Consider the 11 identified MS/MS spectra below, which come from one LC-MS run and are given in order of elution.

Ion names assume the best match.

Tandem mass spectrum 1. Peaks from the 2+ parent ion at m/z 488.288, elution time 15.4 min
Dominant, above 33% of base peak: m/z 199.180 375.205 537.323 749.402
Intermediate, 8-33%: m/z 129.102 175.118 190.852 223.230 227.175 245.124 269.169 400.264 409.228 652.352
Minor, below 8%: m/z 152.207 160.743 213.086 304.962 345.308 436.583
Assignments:
400.264 → y(3)+ +RPK
537.323 → y(4)+ +H
269.169 → y(4)++
652.352 → y(5)+ +D
749.402 → y(6)+ +P
375.205 → y(6)++
227.175 → b(2)+ +LI
129.102 → y(1)-H2O+
199.180 → a(2)+
213.086 → internal PD
Sequences that fit: {"LIPDHRPK": "secure"}
Explained intensity: 73%; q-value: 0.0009; Observed mass: 974.561 Da

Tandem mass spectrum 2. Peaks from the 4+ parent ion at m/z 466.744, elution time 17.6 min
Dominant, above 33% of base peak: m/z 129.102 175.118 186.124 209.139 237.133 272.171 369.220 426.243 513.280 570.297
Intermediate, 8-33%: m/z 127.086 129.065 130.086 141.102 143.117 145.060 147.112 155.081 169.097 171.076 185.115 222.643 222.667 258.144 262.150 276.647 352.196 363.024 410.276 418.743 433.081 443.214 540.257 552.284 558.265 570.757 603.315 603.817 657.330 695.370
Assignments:
175.118 → y(1)+ +R
272.171 → y(2)+ +P
369.220 → y(3)+ +P
185.115 → y(3)++
426.243 → y(4)+ +G
513.280 → y(5)+ +S
570.297 → y(6)+ +G
410.276 → b(4)+
352.196 → y(3)-NH3+
552.284 → y(6)-H2O+
276.647 → y(6)-H2O++
603.315 → b(13)-H2O++
603.817 → b(13)-NH3++
127.086 → internal GP-CO
129.065 → internal AG
141.102 → internal PA-CO
145.060 → internal GS
155.081 → internal GP
169.097 → internal PA
186.124 → internal KG
Sequences that fit: {"KPALDKGPGSGQSAGSGPPR": "probable"}
Explained intensity: 59%; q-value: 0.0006; Observed mass: 1862.947 Da

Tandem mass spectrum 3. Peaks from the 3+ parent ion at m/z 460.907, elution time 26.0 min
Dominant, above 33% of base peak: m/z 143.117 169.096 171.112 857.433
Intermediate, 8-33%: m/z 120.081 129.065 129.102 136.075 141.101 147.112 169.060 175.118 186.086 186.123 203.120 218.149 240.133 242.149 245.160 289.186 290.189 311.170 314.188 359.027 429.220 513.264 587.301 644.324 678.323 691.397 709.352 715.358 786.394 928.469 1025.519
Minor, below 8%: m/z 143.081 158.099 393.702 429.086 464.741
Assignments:
175.118 → y(1)+ +R
587.301 → y(4)+ +HFQ
644.324 → y(5)+ +G
715.358 → y(6)+ +A
786.394 → y(7)+ +A
393.702 → y(7)++
857.433 → y(8)+ +A
429.220 → y(8)++
928.469 → y(9)+ +A
464.741 → y(9)++
1025.519 → y(10)+ +P
513.264 → y(10)++
171.112 → b(2)+ +AV
143.117 → a(2)+
129.065 → internal AG
141.101 → internal PA-CO
143.081 → internal AA
169.096 → internal PA
186.086 → internal GQ
240.133 → internal PAA
311.170 → internal PAAA
120.081 → imm(F)
Sequences that fit: {"AVGQPAAAAGHFQR": "secure"}
Explained intensity: 68%; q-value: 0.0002; Observed mass: 1379.699 Da

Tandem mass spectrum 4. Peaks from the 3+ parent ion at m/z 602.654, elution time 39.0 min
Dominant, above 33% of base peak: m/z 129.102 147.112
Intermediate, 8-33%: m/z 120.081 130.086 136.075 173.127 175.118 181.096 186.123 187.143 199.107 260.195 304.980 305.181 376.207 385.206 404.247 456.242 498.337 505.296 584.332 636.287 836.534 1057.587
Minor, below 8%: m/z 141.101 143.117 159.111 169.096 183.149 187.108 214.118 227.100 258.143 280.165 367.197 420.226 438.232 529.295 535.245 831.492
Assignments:
147.112 → y(1)+ +K
260.195 → y(2)+ +L
187.143 → y(3)++ +L
831.492 → y(7)+
1057.587 → y(9)+ +PE
529.295 → y(9)++
636.287 → b(5)+
129.102 → y(1)-H2O+
130.086 → y(1)-NH3+
Sequences that fit: {"TLM(+15.99)HHIPEQTTQLLK": "probable"}
Explained intensity: 38%; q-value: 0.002; Observed mass: 1804.940 Da

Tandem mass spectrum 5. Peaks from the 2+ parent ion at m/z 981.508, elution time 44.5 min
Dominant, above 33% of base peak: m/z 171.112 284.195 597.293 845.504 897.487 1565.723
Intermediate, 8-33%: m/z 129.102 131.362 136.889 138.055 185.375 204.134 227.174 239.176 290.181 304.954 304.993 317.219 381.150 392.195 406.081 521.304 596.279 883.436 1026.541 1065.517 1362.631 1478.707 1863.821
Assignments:
204.134 → y(2)+ +GK
317.219 → y(3)+ +I
521.304 → y(5)+ +GF
897.487 → y(9)+
1026.541 → y(10)+ +E
1478.707 → y(16)+
1565.723 → y(17)+ +S
171.112 → b(2)+ +VA
284.195 → b(3)+ +L
1065.517 → b(12)+
129.102 → y(1)-H2O+
227.174 → internal LL
Sequences that fit: {"VALLSGGGSGHEPAHAGFIGK": "probable"}
Explained intensity: 59%; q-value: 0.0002; Observed mass: 1961.001 Da

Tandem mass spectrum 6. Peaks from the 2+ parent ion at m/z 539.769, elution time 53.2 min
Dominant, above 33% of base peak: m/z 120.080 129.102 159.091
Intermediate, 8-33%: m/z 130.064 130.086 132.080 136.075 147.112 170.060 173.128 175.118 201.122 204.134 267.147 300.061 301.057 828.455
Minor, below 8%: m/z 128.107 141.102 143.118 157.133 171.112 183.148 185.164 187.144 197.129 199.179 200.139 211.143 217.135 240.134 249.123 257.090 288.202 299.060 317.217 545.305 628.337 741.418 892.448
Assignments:
175.118 → y(1)+ +R
288.202 → y(2)+ +I
545.305 → y(4)+ +EQ
892.448 → y(7)+ +SLM(+15.99)
628.337 → y(5)-CH4SO+
828.455 → y(7)-CH4SO+
159.091 → imm(W)
Sequences that fit: {"WSLM(+15.99)EQIR": "probable"}
Explained intensity: 17%; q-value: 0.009; Observed mass: 1077.523 Da

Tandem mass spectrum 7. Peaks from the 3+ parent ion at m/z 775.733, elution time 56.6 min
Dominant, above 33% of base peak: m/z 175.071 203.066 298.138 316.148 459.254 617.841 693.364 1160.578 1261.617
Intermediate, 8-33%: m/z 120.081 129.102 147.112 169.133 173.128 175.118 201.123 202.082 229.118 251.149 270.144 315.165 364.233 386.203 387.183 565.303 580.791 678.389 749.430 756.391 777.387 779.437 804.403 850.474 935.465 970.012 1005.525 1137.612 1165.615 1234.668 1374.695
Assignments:
147.112 → y(1)+ +K
459.254 → y(5)+
693.364 → y(7)+ +PH
935.465 → y(9)+ +NQ
1160.578 → y(11)+ +PQ
580.791 → y(11)++
1261.617 → y(12)+ +T
1374.695 → y(13)+ +L
756.391 → y(14)++ +H
970.012 → y(18)++
1005.525 → y(19)++ +A
203.066 → b(2)+ +DS
316.148 → b(3)+ +L
387.183 → b(4)+ +A
1165.615 → b(11)+
129.102 → y(1)-H2O+
804.403 → y(8)-NH3+
298.138 → b(3)-H2O+
175.071 → a(2)+
173.128 → internal SL-CO
201.123 → internal SL
202.082 → internal SN
251.149 → internal IH
315.165 → internal SNI
364.233 → internal IIH
386.203 → internal LASN
Sequences that fit: {"DSLASNIIHLTPQNQPHPSAGK": "secure"}
Explained intensity: 76%; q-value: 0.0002; Observed mass: 2324.177 Da

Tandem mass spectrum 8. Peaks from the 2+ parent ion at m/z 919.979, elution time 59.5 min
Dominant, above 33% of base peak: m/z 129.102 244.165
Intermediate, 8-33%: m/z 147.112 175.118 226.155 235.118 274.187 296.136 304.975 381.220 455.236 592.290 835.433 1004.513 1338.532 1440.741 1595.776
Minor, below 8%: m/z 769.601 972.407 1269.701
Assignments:
147.112 → y(1)+ +K
244.165 → y(2)+ +P
381.220 → y(3)+ +H
835.433 → y(7)+
1004.513 → b(8)+
1595.776 → b(13)+
129.102 → y(1)-H2O+
226.155 → y(2)-H2O+
455.236 → b(4)-H2O+
1440.741 → b(12)-H2O+
235.118 → internal HP
Sequences that fit: {"EPVFEFVRPPPYHPK": "probable"}
Explained intensity: 73%; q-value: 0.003; Observed mass: 1837.943 Da

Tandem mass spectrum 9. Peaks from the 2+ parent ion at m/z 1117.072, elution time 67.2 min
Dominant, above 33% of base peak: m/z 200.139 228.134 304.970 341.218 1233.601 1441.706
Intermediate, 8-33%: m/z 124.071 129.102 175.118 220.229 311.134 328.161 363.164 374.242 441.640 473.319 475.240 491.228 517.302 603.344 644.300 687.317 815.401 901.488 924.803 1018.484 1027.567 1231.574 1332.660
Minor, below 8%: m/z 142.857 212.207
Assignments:
603.344 → y(6)+
1233.601 → y(12)+
1332.660 → y(13)+ +V
228.134 → b(2)+ +NI
341.218 → b(3)+ +L
901.488 → b(8)+
129.102 → y(1)-H2O+
200.139 → a(2)+
Sequences that fit: {"NILITTNMVSQNTAESANALK": "probable"}
Explained intensity: 48%; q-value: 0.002; Observed mass: 2232.129 Da

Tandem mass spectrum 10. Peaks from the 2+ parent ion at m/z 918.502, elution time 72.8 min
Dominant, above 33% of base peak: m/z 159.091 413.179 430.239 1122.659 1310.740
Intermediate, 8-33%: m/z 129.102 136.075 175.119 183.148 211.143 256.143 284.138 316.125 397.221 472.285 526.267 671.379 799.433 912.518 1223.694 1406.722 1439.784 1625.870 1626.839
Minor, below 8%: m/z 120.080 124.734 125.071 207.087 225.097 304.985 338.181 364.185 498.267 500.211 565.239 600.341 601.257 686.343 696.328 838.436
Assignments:
175.119 → y(1)+ +R
472.285 → y(4)+ +PVT
600.341 → y(5)+ +Q
671.379 → y(6)+ +A
799.433 → y(7)+ +Q
912.518 → y(8)+ +L
1122.659 → y(10)+ +PI
1223.694 → y(11)+ +T
1310.740 → y(12)+ +S
1439.784 → y(13)+ +E
1625.870 → y(14)+ +W
211.143 → b(2)+ +LP
397.221 → b(3)+ +W
526.267 → b(4)+ +E
696.328 → b(6)-H2O+
183.148 → a(2)+
498.267 → a(4)+
256.143 → internal PW-CO
284.138 → internal PW
316.125 → internal WE
413.179 → internal PWE
500.211 → internal PWES
601.257 → internal PWEST
159.091 → imm(W)
Sequences that fit: {"LPWESTPILQAQPVTR": "secure"}
Explained intensity: 76%; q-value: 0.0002; Observed mass: 1834.989 Da

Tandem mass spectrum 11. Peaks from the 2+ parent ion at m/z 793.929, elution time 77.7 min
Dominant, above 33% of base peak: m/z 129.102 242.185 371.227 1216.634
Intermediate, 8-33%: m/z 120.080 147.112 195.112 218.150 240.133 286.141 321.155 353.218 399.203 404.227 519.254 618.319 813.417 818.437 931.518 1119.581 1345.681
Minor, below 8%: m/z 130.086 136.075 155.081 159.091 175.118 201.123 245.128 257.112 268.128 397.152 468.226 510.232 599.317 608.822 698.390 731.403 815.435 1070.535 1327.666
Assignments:
147.112 → y(1)+ +K
218.150 → y(2)+ +A
404.227 → y(3)+ +W
519.254 → y(4)+ +D
618.319 → y(5)+ +V
731.403 → y(6)+ +L
818.437 → y(7)+ +S
931.518 → y(8)+ +L
1119.581 → y(10)+ +GM
1216.634 → y(11)+ +P
608.822 → y(11)++
1345.681 → y(12)+ +E
242.185 → b(2)+ +LK
371.227 → b(3)+ +E
129.102 → y(1)-H2O+
130.086 → y(1)-NH3+
201.123 → y(2)-NH3+
1327.666 → y(12)-H2O+
353.218 → b(3)-H2O+
155.081 → internal PG
399.203 → internal PGML
599.317 → internal PGMLSL
159.091 → imm(W)
Sequences that fit: {"LKEPGMLSLVDWAK": "secure"}
Explained intensity: 73%; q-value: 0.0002; Observed mass: 1585.843 Da

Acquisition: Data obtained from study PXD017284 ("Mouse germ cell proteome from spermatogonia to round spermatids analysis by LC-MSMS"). The biological source of the sample is Mus musculus. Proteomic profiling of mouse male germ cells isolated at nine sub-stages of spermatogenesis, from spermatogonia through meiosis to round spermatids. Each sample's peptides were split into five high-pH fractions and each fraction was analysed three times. Sample details: material: male germ cells; fraction: fraction 4. Digested with trypsin. Acquisition: HCD on Q Exactive HF.